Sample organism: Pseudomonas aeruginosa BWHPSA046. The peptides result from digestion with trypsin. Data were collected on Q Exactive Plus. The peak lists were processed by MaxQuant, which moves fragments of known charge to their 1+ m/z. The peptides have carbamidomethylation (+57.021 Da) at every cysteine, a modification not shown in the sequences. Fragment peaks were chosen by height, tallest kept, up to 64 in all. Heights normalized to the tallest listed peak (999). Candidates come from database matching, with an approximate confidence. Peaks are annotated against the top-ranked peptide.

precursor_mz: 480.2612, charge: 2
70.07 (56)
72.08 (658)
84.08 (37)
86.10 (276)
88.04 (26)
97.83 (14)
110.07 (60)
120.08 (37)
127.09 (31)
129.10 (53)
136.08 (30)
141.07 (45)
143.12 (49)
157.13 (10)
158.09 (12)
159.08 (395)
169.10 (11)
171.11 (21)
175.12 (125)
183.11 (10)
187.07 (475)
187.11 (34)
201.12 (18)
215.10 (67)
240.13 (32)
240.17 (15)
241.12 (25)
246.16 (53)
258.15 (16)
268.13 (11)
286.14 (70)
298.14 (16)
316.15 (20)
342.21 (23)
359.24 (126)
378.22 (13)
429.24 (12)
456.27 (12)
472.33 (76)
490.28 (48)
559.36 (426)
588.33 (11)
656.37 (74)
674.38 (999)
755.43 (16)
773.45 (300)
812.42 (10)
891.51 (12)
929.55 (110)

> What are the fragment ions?
175.12,y1
246.16,y2
359.24,y3
472.33,y4
559.36,y5
674.38,y6
773.45,y7
187.07,b2
286.14,b3
158.09,y1-NH3
342.21,y3-NH3
656.37,y6-H2O
755.43,y7-H2O
378.22,y7-H2O++
268.13,b3-H2O
88.04,a1
159.08,a2
258.15,a3
143.12,int. AV-CO
171.11,int. AV
183.11,int. SL-H2O
187.11,int. VD-CO
201.12,int. SL
215.10,int. VD
298.14,int. DSL-H2O
316.15,int. DSL
429.24,int. DSLL
72.08,imm V
86.10,imm L/I

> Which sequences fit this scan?
DAVDSLLAR
Confidence: almost certain, 99%
Alternatives: nothing close

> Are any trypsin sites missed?
None present.

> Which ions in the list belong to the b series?
b2 and b3.

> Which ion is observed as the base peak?
Ion: y6. m/z: 674.38. Corresponds to the last 6 residues (DSLLAR), charge 1+.

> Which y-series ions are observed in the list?
y1, y2, y3, y4, y5, y6 and y7.